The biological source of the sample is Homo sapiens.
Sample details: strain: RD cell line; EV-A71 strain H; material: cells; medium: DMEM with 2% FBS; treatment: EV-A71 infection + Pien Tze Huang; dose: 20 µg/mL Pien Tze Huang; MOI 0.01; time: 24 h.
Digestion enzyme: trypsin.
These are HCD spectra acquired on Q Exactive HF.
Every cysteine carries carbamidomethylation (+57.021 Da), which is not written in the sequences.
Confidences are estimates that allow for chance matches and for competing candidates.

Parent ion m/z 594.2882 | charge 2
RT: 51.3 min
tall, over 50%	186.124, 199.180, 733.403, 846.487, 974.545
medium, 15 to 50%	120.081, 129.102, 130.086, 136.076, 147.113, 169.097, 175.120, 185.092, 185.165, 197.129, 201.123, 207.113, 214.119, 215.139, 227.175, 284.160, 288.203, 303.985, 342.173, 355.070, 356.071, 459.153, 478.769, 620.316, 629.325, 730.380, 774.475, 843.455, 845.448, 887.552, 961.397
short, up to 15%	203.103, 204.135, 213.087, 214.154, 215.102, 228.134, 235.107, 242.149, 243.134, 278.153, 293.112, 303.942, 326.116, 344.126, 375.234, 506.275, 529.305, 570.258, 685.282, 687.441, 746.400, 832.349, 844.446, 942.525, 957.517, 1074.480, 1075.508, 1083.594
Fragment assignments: y1 at 147.11; y2 at 278.15; y4 at 570.26; y5 at 685.28; y6 at 832.35; y7 at 961.40; y8 at 1074.48; b2 at 227.18; y1-H2O at 129.10; y1-NH3 at 130.09; a2 at 199.18; imm(F) at 120.08; imm(Y) at 136.08
Peptide call: ILEFDYEMK
Match probability: 99%
Lower-ranked matches: n/a
Modified residues: none
Monoisotopic mass: 1186.5580 Da
Precursor mass error: +3.2 ppm
Explained intensity: 21%
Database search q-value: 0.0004
Observed mass: 1186.562 Da
Further peaks fit a co-eluting peptide: NVQILNMVTR, 2+, precursor 594.33. Ions: y1 at 175.12; b2 at 214.12; y3 at 375.23; y4 at 506.28; y5 at 620.32; y6 at 733.40; y7 at 846.49; y8 at 974.55